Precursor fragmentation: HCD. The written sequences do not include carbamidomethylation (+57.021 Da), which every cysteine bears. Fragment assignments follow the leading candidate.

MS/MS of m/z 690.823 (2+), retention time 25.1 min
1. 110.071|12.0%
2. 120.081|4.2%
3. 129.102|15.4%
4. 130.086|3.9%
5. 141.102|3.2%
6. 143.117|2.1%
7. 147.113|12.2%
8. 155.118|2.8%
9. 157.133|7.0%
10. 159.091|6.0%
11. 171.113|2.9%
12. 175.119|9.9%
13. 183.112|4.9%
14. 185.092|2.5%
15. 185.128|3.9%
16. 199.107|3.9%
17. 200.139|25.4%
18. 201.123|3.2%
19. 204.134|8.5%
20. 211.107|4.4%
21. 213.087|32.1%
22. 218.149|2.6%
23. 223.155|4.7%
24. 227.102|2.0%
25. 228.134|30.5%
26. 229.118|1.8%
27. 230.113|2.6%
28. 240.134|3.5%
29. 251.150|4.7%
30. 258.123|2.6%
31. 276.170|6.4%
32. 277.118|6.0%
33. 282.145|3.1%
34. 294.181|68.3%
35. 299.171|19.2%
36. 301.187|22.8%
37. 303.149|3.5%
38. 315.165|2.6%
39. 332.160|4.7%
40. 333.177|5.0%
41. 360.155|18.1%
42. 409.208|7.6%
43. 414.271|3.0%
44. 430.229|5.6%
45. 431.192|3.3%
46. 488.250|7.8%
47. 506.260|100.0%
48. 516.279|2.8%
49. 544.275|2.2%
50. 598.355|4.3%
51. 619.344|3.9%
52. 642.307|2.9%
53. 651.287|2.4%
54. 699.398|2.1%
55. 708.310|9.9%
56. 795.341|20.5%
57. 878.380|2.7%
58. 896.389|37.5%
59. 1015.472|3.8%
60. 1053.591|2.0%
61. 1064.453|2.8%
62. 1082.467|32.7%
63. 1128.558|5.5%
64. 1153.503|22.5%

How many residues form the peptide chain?
12 residues long.

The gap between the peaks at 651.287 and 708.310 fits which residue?
For a gap of 57.023, the match is glycine (G), with residue mass 57.021.

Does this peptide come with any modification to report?
No, none.

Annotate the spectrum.
159.091 -> imm(W), 175.119 -> y1, 200.139 -> a2, 211.107 -> b2-NH3, 228.134 -> b2, 282.145 -> b3-NH3, 299.171 -> b3, 651.287 -> y5, 708.310 -> y6, 795.341 -> y7, 878.380 -> y8-H2O, 896.389 -> y8, 1064.453 -> y9-H2O, 1082.467 -> y9, 1153.503 -> y10

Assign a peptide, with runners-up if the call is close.
1. NLAWTSGTNCTR (almost certain)

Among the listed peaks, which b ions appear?
b2 and b3.

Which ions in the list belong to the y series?
y1, y5, y6, y7, y8, y9 and y10.

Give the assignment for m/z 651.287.
m/z 651.287 is assigned as y5, that is, the last 5 residues (TNCTR), charge 1+.

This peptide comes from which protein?
Non-selective voltage-gated ion channel VDAC2 (VDAC2, P45880), residues 218 to 229.